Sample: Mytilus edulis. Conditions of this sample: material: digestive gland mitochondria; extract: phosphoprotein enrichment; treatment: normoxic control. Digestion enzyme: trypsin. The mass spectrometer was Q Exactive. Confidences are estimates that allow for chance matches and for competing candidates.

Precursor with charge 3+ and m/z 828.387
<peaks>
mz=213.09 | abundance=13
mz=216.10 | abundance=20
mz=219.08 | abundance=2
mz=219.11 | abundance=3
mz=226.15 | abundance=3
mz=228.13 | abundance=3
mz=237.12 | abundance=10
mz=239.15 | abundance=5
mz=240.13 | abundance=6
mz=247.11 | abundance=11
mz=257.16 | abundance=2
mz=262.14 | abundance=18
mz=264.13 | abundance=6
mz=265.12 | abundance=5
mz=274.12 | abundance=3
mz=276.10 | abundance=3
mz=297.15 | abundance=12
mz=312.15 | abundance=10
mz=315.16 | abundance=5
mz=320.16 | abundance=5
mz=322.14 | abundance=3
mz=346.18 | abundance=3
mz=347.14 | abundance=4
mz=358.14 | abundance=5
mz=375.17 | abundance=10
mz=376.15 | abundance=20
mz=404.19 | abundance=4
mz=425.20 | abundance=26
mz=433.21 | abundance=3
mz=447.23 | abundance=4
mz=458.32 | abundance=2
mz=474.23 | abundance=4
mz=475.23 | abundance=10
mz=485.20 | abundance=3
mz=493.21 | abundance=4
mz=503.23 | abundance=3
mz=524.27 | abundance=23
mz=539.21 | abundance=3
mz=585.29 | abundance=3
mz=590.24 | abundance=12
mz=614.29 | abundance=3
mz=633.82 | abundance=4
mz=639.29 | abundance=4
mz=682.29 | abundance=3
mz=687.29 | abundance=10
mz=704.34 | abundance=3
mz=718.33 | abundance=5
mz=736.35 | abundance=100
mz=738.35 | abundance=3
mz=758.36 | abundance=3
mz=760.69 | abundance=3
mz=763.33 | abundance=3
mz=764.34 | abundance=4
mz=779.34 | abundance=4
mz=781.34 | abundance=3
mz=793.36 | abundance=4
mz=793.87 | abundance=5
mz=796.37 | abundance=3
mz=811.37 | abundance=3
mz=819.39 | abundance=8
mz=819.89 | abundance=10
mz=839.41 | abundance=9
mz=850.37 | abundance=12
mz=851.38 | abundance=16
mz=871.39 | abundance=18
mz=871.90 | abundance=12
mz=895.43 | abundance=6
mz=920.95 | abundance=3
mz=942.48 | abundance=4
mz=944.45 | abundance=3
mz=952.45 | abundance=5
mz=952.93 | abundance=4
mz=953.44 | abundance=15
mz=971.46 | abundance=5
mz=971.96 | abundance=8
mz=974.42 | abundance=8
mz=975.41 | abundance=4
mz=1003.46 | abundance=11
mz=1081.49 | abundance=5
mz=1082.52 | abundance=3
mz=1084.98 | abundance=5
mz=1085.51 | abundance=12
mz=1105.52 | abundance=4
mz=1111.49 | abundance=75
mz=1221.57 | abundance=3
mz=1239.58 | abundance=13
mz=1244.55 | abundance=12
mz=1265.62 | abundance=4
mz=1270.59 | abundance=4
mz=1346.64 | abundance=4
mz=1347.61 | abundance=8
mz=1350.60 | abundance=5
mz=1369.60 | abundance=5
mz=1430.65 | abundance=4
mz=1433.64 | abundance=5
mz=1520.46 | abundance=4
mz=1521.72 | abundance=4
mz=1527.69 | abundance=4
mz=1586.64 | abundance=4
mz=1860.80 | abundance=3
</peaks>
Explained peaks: 262.14 y2 +DK; 425.20 y3 +Y; 524.27 y4 +V; 639.29 y5 +D; 320.16 y5++; 736.35 y6 +P; 851.38 y7 +D; 1111.49 y9 +PY; 1239.58 y10 +K; 793.36 y13++ +AM(ox)Q; 871.39 y15++ +GV; 952.93 y16++ +Y; 1003.46 y17++ +T; 1084.98 y18++ +Y; 315.16 b3 +VSQ; 1244.55 b11; 718.33 y6-H2O; 1221.57 y10-H2O; 1350.60 y11-NH3; 1521.72 y13-CH4SO; 839.41 y15-CH4SO++; 297.15 b3-H2O; 781.34 b7-H2O; 952.45 b9-NH3; 971.46 b17-H2O++; 213.09 internal DP; 216.10 internal SQ; 219.08 internal AM(ox); 226.15 internal KP; 228.13 internal GVA; 237.12 internal YT-CO; 247.11 internal YT-H2O; 257.16 internal QK; 265.12 internal YT; 276.10 internal M(ox)Q; 312.15 internal PDV; 322.14 internal TYG; 347.14 internal AM(ox)Q; 375.17 internal GVAM(ox); 376.15 internal PYD; 404.19 internal M(ox)QK; 485.20 internal YTYG; 590.24 internal PDVYD; 687.29 internal PYDPDV; 793.87 y13++ isotope; 971.96 b17-H2O++ isotope
Peptide call: VSQYTYGVAM(ox)QKPYDPDVYDK
Estimated confidence: 0.99
Runners-up: n/a
Molecular formula: C112H163N25O37S
Intensity explained: 67%
Backbone bonds with an ion: 13 of 20
From protein: Heat shock 70 kDa protein 12A (MEDL_8424, A0A8S3QB39)
Protein's organism: Mytilus edulis
Stretches of unproven order: V1-Q3, G7-V8, A9-Q11, P13-Y14, D20-K21